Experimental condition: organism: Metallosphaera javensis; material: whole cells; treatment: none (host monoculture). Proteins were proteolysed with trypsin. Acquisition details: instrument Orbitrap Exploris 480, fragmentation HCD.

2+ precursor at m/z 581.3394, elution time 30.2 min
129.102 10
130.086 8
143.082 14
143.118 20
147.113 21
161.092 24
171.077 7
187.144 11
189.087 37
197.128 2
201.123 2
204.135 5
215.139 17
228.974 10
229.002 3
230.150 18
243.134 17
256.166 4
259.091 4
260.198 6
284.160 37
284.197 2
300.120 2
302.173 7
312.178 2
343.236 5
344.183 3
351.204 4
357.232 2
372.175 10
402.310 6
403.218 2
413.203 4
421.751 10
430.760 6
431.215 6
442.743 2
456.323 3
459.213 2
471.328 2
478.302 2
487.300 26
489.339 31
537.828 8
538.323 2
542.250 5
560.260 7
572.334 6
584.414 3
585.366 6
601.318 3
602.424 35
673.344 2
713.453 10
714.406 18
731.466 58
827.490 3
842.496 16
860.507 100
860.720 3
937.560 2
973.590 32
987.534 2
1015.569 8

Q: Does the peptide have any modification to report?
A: Yes, list methylation on K8.

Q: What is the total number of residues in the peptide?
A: It has 10 residues.

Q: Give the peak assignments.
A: y1+ at 147.113, y2+ at 260.198, y3+ at 402.310, y4+ at 489.339, y5+ at 602.424, y6+ at 731.466, y7+ at 860.507, y7++ at 430.760, y8+ at 973.590, y8++ at 487.300, y9++ at 537.828, b2+ at 189.087, b3+ at 302.173, b4+ at 431.215, b5+ at 560.260, b6+ at 673.344, b9+ at 1015.569, y1-H2O+ at 129.102, y1-NH3+ at 130.086, y4-H2O+ at 471.328, y5-H2O+ at 584.414, y6-H2O+ at 713.453, y6-H2O++ at 357.232, y7-H2O+ at 842.496, y7-H2O++ at 421.751, y8-H2O++ at 478.302, b2-H2O+ at 171.077, b3-H2O+ at 284.160, b4-H2O+ at 413.203, b5-H2O+ at 542.250, b8-H2O++ at 442.743, a2+ at 161.092, a4+ at 403.218, prec-H2O++ at 572.334, int TI-CO at 187.144, int TI-H2O at 197.128, int IS at 201.123, int TI at 215.139, int SK[Methyl] at 230.150, int IE at 243.134, int EE at 259.091, int ISK[Methyl] at 343.236, int TIE at 344.183, int IEE at 372.175, int EEIS at 459.213

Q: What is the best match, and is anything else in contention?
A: STIEEISK[Methyl]IK
Posterior probability: 0.90